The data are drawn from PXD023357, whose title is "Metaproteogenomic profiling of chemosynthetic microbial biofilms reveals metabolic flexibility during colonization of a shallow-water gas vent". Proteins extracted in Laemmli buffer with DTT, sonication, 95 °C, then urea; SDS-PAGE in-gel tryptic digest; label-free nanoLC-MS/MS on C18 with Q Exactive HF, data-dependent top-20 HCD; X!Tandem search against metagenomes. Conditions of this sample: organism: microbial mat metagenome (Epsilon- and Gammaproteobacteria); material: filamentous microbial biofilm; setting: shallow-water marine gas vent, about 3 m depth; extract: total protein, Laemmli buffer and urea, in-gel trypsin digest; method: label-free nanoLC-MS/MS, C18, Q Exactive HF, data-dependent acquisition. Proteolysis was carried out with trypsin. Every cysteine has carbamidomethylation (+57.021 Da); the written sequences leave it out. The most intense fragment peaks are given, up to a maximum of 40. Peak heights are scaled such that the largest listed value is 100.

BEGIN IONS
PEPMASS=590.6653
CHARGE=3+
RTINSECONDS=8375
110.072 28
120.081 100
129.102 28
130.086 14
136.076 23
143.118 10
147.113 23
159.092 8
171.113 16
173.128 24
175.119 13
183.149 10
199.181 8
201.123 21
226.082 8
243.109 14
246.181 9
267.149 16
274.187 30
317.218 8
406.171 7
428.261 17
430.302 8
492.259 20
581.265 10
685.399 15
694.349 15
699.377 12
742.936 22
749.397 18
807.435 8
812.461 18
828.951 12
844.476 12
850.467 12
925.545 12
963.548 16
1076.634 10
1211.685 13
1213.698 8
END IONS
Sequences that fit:
1. LSENLHLISFADIAVK, 0.99
Chemical formula: C81H132N20O24; Calculated monoisotopic mass: 1768.9723 Da; Matched intensity: 55%; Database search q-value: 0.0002; Residues the ladder does not order: E3-L5, S9-D12
Assigned peaks:
m/z 110.072: immonium H
m/z 120.081: immonium F
m/z 129.102: y1-H2O
m/z 130.086: y1-NH3
m/z 143.118: internal AV-CO
m/z 147.113: y1
m/z 171.113: internal AV
m/z 173.128: a2
m/z 201.123: b2
m/z 246.181: y2
m/z 317.218: y3
m/z 430.302: y4
m/z 694.349: b6
m/z 807.435: b7
m/z 828.951: y15++
m/z 850.467: y8
m/z 963.548: y9
m/z 1076.634: y10
m/z 1213.698: y11